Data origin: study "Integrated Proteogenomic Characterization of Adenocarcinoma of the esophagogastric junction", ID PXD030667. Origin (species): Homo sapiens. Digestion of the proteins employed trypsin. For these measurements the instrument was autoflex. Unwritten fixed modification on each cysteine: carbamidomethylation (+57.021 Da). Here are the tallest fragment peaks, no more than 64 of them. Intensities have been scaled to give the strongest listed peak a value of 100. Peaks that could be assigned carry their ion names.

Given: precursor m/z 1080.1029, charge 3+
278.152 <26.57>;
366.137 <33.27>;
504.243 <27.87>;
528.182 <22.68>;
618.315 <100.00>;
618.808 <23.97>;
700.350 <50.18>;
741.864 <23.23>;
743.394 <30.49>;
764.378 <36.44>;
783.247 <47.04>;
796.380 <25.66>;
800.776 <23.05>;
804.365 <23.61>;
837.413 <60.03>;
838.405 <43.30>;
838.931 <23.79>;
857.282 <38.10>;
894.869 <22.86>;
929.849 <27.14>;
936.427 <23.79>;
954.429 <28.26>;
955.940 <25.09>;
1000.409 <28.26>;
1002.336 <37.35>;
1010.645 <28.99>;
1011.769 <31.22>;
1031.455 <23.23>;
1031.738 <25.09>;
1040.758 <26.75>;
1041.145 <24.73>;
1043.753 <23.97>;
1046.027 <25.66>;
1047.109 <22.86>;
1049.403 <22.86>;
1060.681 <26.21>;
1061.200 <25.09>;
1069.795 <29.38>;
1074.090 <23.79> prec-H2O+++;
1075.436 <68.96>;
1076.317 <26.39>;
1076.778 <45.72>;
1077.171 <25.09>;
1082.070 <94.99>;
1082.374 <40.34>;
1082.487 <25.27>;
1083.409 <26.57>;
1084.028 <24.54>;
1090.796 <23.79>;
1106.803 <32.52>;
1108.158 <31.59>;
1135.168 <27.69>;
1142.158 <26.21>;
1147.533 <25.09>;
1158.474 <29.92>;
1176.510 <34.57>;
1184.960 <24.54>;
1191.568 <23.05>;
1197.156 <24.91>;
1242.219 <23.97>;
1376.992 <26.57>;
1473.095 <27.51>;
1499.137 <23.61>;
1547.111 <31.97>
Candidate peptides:
1. VVERHQSACKDSDWPFCSDEDWNY[Phospho]K (confidence 0.30)
2. DQLKEEEIHIYQFPECDS[Phospho]DEDEDFK (confidence 0.10)
3. CAMVHS[Phospho]SPACSTSVTCGWGDVASSTTRER at M+1 (confidence 0.05)